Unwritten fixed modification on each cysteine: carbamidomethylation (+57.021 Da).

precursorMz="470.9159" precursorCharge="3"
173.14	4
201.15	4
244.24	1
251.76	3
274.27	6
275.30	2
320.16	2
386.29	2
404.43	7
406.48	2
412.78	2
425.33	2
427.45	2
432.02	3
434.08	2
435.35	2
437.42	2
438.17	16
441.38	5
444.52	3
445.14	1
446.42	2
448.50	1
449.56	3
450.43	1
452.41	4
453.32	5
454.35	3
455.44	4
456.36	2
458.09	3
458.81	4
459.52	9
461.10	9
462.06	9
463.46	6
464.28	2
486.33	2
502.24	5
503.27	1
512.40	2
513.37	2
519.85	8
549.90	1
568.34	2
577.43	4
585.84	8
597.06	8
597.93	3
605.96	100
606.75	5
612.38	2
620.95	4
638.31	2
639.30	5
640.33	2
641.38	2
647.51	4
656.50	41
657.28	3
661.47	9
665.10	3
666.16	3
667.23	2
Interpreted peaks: 173.14 (a2); 201.15 (b2); 438.17 (y12+++); 502.24 (y4); 503.27 (y4 iso1); 519.85 (y9++); 577.43 (y10++); 597.06 (y11-H2O++); 605.96 (y11++); 639.30 (y5); 640.33 (y5 iso1); 656.50 (y12++)
Best hit: VTGDLTGKHPTER
Assignment confidence: 99%
Modifications: none; Formula: C59H99N19O21; Calculated mass: 1409.7263 Da; Bonds covered: 6 of 12; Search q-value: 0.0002; Order taken from the database: L5-K8, P10-R13

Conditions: organism=Magallana gigas. Sample conditions: material: gill mitochondria; extract: phosphoprotein-enriched mitochondrial proteins. enzyme=trypsin. Fragments were measured at unit resolution, so match them within 0.5 m/z.